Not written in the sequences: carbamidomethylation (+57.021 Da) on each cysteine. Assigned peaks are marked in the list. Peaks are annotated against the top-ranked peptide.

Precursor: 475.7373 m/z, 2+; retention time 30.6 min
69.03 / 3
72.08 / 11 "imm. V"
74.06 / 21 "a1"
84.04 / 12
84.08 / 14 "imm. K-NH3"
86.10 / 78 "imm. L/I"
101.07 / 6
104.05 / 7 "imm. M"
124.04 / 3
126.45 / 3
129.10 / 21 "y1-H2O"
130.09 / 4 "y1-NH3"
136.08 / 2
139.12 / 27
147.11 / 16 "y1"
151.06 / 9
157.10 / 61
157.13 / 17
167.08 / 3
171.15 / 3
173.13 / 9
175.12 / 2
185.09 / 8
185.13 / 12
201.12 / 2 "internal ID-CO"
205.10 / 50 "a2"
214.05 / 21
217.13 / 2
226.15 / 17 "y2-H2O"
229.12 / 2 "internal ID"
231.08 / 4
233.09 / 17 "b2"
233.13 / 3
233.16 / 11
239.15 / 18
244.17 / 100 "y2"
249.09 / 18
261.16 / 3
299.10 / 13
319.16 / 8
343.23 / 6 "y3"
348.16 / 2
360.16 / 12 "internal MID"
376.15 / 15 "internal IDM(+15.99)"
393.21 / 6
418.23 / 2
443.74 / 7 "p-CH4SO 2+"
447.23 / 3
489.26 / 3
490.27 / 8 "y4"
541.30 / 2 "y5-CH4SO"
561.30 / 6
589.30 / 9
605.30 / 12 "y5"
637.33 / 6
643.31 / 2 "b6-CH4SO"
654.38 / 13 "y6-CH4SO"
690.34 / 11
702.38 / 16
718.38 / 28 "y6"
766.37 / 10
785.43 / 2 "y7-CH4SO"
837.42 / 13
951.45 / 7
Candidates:
1. TMIDM(+15.99)VPK, probability 98%
PTMs: oxidation on M5
Molecular formula: C40H71N9O13S2
Theoretical neutral mass: 949.4613 Da
Intensity explained: 56%
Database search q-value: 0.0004
Organism: Sordaria macrospora

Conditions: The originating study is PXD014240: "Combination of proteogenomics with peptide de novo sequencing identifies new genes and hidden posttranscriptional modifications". The sample originates from Sordaria macrospora. Sample conditions: strain: R19027 (wild type); genotype: wild type; genome: PRJNA391581; material: mycelium; time: 7 days; medium: BMM liquid medium; method: trypsin digestion, pH 8. Digested with trypsin.